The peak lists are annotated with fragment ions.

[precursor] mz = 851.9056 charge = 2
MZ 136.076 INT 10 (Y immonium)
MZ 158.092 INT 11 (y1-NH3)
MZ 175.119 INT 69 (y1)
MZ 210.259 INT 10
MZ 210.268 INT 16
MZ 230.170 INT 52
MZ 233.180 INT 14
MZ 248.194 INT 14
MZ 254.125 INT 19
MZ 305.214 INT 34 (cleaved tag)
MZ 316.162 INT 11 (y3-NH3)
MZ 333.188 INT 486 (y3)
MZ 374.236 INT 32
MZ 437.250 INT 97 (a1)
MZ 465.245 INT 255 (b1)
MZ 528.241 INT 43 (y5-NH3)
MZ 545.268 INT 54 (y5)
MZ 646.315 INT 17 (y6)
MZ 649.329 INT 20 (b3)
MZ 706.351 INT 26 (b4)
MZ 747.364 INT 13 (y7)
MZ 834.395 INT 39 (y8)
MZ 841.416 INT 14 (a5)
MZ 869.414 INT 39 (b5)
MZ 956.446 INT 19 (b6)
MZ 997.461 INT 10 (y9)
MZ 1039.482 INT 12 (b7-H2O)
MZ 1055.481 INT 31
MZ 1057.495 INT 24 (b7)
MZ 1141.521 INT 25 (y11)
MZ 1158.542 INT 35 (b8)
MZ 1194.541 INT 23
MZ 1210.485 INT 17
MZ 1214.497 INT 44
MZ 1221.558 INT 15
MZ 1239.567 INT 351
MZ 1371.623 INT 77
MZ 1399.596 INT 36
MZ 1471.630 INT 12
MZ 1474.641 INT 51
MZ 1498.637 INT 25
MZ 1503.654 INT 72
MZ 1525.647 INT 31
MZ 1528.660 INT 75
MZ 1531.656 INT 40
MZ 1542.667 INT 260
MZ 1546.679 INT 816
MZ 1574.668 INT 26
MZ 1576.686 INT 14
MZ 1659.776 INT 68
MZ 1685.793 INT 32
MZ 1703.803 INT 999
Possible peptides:
- [+304.2071]-C[+57.0215]PSGYSTTPDGTR (99%)
PTMs: a TMTpro tag on the N-terminus and carbamidomethylation on C1
Molecular formula: C64[13C]7H112N18[15N]2O26S
Theoretical neutral mass: 1701.7953 Da
Precursor mass error: +0.8 ppm
Explained intensity: 29%
Cleavages seen: 10 of 12
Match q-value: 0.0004

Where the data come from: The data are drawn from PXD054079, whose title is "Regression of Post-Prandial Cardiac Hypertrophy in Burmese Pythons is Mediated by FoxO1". The material is from Python bivittatus. Sample details: material: heart ventricle tissue; mixed: pooled feeding timepoints (TMT multiplex). Proteolysis: trypsin. Spectra were acquired on Q Exactive HF-X. Peaks come from MaxQuant's processed lists, in which most multiply charged fragments are given as 1+.